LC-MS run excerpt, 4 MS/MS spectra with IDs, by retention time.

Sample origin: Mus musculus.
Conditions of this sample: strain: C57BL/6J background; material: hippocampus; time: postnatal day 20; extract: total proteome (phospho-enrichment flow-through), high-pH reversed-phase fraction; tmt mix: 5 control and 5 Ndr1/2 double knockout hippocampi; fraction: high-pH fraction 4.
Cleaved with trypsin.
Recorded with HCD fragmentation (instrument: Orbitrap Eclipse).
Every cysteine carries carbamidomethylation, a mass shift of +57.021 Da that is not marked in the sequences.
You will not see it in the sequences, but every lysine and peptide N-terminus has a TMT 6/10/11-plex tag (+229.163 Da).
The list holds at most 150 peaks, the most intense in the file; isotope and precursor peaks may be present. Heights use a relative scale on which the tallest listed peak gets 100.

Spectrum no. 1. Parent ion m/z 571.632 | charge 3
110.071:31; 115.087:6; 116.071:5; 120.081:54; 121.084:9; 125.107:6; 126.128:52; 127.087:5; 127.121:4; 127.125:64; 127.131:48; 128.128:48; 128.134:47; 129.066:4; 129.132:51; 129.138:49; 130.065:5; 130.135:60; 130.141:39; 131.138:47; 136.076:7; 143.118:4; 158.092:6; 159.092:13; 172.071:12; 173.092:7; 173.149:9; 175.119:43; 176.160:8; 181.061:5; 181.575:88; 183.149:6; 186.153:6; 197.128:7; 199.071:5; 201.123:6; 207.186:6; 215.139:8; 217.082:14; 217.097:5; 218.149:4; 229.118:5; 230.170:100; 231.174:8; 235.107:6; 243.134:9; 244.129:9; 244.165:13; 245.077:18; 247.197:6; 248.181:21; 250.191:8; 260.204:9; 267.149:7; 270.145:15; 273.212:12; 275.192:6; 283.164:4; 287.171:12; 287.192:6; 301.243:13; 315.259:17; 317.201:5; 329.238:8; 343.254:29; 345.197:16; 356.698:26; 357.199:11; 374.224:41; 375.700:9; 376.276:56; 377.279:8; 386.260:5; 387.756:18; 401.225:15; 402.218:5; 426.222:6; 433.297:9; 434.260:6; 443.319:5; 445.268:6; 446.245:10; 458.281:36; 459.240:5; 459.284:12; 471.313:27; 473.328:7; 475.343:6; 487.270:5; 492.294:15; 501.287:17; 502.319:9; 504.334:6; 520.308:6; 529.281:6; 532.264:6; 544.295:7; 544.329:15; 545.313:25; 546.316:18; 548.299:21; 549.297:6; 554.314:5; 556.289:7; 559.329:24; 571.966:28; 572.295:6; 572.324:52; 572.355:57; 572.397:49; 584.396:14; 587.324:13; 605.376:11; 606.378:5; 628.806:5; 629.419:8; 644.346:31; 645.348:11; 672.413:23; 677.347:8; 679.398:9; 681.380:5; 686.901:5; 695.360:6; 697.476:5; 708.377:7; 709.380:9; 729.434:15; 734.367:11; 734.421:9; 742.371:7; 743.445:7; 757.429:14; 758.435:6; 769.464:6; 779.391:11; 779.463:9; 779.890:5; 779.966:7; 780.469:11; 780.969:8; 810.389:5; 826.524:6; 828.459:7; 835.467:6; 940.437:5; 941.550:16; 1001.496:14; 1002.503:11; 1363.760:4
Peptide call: LDEGLEDFFSRR [confident, 99%]
Observed mass: 1711.874 Da
Peak assignments:
- 120.081: imm F
- 121.084: imm F M+1
- 126.128: tag reporter
- 127.121: tag reporter
- 127.125: tag reporter
- 127.131: tag reporter
- 128.128: tag reporter
- 128.134: tag reporter
- 129.132: tag reporter
- 129.138: tag reporter
- 130.135: tag reporter
- 130.141: tag reporter
- 131.138: tag reporter
- 158.092: y1-NH3
- 175.119: y1
- 230.170: whole tag
- 231.174: whole tag M+1
- 283.164: y4 2+
- 315.259: a1
- 343.254: b1
- 356.698: y5 2+
- 357.199: y5 2+ M+1
- 401.225: y3-NH3
- 458.281: b2
- 459.284: b2 M+1
- 548.299: y4-NH3
- 549.297: y4-NH3 M+1
- 559.329: a3
- 587.324: b3
- 644.346: b4
- 645.348: b4 M+1
- 695.360: y5-NH3
- 729.434: a5
- 757.429: b5
- 758.435: b5 M+1
- 810.389: y6-NH3
- 1001.496: b7
- 1002.503: b7 M+1

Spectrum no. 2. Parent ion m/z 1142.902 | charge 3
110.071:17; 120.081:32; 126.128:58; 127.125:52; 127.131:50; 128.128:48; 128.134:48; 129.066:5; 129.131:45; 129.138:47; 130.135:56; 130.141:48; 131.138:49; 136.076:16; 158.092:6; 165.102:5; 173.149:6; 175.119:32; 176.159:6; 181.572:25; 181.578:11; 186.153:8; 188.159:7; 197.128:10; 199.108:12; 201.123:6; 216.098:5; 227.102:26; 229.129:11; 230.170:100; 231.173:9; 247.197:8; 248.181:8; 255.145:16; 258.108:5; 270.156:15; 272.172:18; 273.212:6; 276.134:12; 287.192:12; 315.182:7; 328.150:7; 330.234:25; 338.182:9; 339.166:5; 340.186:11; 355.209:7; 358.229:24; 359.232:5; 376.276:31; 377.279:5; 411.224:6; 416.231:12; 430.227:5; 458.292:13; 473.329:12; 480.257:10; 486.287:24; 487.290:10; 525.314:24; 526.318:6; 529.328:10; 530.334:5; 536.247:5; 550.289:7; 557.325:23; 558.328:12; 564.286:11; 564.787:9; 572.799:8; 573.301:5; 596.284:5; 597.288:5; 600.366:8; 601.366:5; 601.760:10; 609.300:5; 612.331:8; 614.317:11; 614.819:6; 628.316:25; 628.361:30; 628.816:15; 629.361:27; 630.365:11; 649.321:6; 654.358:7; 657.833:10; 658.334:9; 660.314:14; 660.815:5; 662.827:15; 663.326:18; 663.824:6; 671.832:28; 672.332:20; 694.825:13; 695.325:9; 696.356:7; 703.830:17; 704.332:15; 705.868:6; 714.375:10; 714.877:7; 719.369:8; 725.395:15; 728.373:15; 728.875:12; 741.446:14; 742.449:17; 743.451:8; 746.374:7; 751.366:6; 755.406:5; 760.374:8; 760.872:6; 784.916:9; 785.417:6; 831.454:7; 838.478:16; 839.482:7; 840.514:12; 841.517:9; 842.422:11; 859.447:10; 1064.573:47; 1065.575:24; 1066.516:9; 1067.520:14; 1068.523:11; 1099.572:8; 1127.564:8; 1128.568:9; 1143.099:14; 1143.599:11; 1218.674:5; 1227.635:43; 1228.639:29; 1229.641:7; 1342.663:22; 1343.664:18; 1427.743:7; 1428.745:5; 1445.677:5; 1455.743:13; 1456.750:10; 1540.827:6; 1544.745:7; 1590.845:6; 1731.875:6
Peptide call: QRDTEM(+15.99)GQQSLLFQIDYPEIAEGIM(+15.99)PR [fairly confident, 90%]
Observed mass: 3425.684 Da
Peak assignments:
- 120.081: imm F
- 126.128: tag reporter
- 127.125: tag reporter
- 127.131: tag reporter
- 128.128: tag reporter
- 128.134: tag reporter
- 129.131: tag reporter
- 129.138: tag reporter
- 130.135: tag reporter
- 130.141: tag reporter
- 131.138: tag reporter
- 136.076: imm Y
- 158.092: y1-NH3
- 175.119: y1
- 230.170: whole tag
- 231.173: whole tag M+1
- 255.145: y2-NH3
- 258.108: internal AEG
- 272.172: y2
- 315.182: b3 2+
- 330.234: a1
- 340.186: internal PEI
- 355.209: y3-CH4SO
- 358.229: b1
- 359.232: b1 M+1
- 411.224: internal PEIA
- 430.227: b5 2+
- 525.314: y5-CH4SO
- 526.318: y5-CH4SO M+1
- 596.284: b8 2+
- 597.288: internal PEIAEG
- 612.331: b3-NH3
- 654.358: y6-CH4SO
- 660.314: b9 2+
- 660.815: b9 2+ M+1
- 694.825: b10-H2O 2+
- 695.325: b10-H2O 2+ M+1
- 703.830: b10 2+
- 704.332: b10 2+ M+1
- 725.395: y7-CH4SO
- 751.366: b11-H2O 2+
- 760.374: b11 2+
- 760.872: b11 2+ M+1
- 831.454: a5
- 838.478: y8-CH4SO
- 839.482: y8-CH4SO M+1
- 842.422: b5-NH3
- 859.447: b5
- 1064.573: y10-CH4SO
- 1065.575: y10-CH4SO M+1
- 1127.564: b8-CH4SO
- 1128.568: y10
- 1227.635: y11-CH4SO
- 1228.639: y11-CH4SO M+1
- 1229.641: y11-CH4SO M+2
- 1342.663: y12-CH4SO
- 1343.664: y12-CH4SO M+1
- 1455.743: y13-CH4SO
- 1456.750: y13-CH4SO M+1
Another precursor seems to contribute: GAQAAIVVYDITNEESFAR, 2+, precursor 1142.09. Ions: y4 480.257, b3 486.287, b4 557.325, y5 609.300, b5 628.361, b6 741.446, b7 840.514, y9 1066.516

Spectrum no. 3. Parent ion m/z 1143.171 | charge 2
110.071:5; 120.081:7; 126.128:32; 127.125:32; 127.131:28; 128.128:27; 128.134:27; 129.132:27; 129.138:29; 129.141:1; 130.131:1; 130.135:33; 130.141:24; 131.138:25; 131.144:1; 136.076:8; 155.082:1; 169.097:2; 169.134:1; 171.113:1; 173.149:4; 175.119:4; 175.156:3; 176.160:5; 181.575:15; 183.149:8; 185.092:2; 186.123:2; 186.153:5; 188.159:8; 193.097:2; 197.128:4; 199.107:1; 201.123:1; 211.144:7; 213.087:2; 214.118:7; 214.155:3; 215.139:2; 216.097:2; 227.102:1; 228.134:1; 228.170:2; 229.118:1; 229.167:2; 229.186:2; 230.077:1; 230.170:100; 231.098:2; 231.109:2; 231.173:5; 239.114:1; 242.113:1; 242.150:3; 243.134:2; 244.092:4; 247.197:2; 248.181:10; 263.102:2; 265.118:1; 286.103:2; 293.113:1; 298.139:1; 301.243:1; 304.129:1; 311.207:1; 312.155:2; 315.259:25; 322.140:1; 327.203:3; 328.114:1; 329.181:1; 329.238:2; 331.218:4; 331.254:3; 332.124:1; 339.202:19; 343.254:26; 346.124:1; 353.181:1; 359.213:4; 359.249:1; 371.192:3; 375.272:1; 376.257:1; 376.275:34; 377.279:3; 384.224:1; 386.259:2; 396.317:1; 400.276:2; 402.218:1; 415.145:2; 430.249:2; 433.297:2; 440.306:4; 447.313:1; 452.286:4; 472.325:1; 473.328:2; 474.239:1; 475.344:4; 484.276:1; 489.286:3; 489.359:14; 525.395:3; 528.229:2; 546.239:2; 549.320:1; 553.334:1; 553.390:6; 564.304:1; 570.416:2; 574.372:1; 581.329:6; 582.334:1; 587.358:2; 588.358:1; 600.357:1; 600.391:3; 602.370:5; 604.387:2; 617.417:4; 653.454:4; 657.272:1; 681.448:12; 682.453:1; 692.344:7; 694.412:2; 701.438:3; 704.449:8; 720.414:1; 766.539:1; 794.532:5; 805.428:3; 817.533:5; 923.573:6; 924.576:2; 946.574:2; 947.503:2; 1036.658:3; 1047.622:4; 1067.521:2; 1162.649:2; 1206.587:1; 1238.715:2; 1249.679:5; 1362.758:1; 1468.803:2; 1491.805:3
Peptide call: LPLQIEISDTELSQIK [confident, 99%]
Observed mass: 2284.327 Da
Peak assignments:
- 126.128: tag reporter
- 127.125: tag reporter
- 127.131: tag reporter
- 128.128: tag reporter
- 128.134: tag reporter
- 129.132: tag reporter
- 129.138: tag reporter
- 129.141: tag reporter
- 130.131: tag reporter
- 130.135: tag reporter
- 130.141: tag reporter
- 131.138: tag reporter
- 131.144: tag reporter
- 230.170: whole tag
- 231.173: whole tag M+1
- 315.259: a1
- 328.114: internal DTE-H2O
- 329.181: internal LSQ
- 339.202: internal PLQ
- 343.254: b1
- 346.124: internal DTE
- 353.181: internal QIE-H2O
- 359.249: y1-NH3
- 371.192: internal QIE
- 376.275: y1
- 377.279: y1 M+1
- 440.306: b2
- 452.286: internal PLQI
- 484.276: internal LQIE
- 489.359: y2
- 525.395: a3
- 553.390: b3
- 581.329: internal PLQIE
- 582.334: internal PLQIE M+1
- 600.391: y3-NH3
- 617.417: y3
- 653.454: a4
- 681.448: b4
- 682.453: b4 M+1
- 694.412: internal PLQIEI
- 704.449: y4
- 766.539: a5
- 794.532: b5
- 817.533: y5
- 923.573: b6
- 924.576: b6 M+1
- 946.574: y6
- 1036.658: b7
- 1047.622: y7
- 1162.649: y8
- 1238.715: b9
- 1249.679: y9
- 1362.758: y10
- 1468.803: b11
- 1491.805: y11
Another precursor seems to contribute: EAFDLFDADGTGTIDIK, 2+, precursor 1143.60. Ions: b2 430.249, y3 604.387, b4 692.344, b5 805.428, b7 1067.521

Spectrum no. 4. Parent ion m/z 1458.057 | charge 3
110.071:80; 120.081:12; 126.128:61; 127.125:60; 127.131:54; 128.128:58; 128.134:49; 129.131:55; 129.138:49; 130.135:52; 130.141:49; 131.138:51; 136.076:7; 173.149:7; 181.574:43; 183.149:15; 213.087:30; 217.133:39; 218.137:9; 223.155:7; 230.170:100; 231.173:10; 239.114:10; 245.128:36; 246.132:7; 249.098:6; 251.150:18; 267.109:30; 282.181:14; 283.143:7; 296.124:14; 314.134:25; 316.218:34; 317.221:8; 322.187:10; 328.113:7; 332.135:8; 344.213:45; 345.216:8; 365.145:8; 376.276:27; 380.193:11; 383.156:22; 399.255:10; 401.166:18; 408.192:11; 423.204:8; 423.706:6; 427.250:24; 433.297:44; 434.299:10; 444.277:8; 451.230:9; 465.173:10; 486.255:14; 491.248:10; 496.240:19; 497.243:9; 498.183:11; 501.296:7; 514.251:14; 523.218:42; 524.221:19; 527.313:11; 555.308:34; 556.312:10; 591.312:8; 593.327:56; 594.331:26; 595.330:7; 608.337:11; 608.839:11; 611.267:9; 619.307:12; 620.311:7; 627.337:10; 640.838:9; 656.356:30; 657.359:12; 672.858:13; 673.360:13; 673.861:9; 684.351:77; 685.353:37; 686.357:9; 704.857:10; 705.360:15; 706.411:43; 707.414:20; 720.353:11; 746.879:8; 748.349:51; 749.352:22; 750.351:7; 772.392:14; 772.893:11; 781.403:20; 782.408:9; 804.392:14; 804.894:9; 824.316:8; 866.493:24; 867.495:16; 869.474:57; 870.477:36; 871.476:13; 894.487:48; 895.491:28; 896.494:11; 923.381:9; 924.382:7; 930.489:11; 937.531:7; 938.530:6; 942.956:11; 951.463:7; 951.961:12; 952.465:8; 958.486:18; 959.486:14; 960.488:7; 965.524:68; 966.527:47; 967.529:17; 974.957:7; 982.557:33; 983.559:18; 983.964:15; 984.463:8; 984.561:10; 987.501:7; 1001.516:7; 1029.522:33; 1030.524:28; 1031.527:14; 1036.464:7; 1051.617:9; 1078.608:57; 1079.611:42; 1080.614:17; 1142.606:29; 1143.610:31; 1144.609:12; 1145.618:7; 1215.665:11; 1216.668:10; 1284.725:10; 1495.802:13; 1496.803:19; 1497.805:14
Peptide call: NM(+15.99)QEPIALHEM(+15.99)DTSNGVLLPFYDPDTSIIYLCGK [fairly confident, 90%]
Observed mass: 4371.149 Da
Peak assignments:
- 110.071: imm H
- 120.081: imm F
- 126.128: tag reporter
- 127.125: tag reporter
- 127.131: tag reporter
- 128.128: tag reporter
- 128.134: tag reporter
- 129.131: tag reporter
- 129.138: tag reporter
- 130.135: tag reporter
- 130.141: tag reporter
- 131.138: tag reporter
- 136.076: imm Y
- 230.170: whole tag
- 231.173: whole tag M+1
- 282.181: internal PIA
- 296.124: internal PDT-H2O
- 314.134: internal PDT
- 316.218: a1
- 317.221: a1 M+1
- 322.187: internal ALH
- 328.113: internal DPD
- 344.213: b1
- 345.216: b1 M+1
- 376.276: y1
- 380.193: internal LHE
- 401.166: internal PDTS
- 408.192: internal PFY
- 427.250: b2-CH4SO
- 433.297: y2
- 434.299: y2 M+1
- 451.230: internal ALHE
- 491.248: b2
- 514.251: internal PDTSI
- 523.218: internal PFYD
- 524.221: internal PFYD M+1
- 555.308: b3-CH4SO
- 556.312: b3-CH4SO M+1
- 591.312: a3
- 593.327: y3
- 594.331: y3 M+1
- 595.330: y3 M+2
- 619.307: b3
- 620.311: b3 M+1
- 627.337: internal PDTSII
- 684.351: b4-CH4SO
- 685.353: b4-CH4SO M+1
- 686.357: b4-CH4SO M+2
- 704.857: b10 2+
- 705.360: b10 2+ M+1
- 706.411: y4
- 707.414: y4 M+1
- 720.353: a4
- 748.349: b4
- 749.352: b4 M+1
- 750.351: b4 M+2
- 781.403: b5-CH4SO
- 782.408: b5-CH4SO M+1
- 869.474: y5
- 870.477: y5 M+1
- 871.476: y5 M+2
- 894.487: b6-CH4SO
- 895.491: b6-CH4SO M+1
- 896.494: b6-CH4SO M+2
- 930.489: a6
- 958.486: b6
- 959.486: b6 M+1
- 960.488: b6 M+2
- 965.524: y6-NH3
- 966.527: y6-NH3 M+1
- 967.529: y6-NH3 M+2
- 982.557: y6
- 983.559: y6 M+1
- 984.561: y6 M+2
- 1029.522: b7
- 1030.524: b7 M+1
- 1031.527: b7 M+2
- 1078.608: y7-NH3
- 1079.611: y7-NH3 M+1
- 1080.614: y7-NH3 M+2
- 1142.606: b8
- 1143.610: b8 M+1
- 1144.609: b8 M+2
- 1145.618: b8 M+3
- 1215.665: b9-CH4SO
- 1216.668: b9-CH4SO M+1
- 1495.802: y11
- 1496.803: y11 M+1
- 1497.805: y11 M+2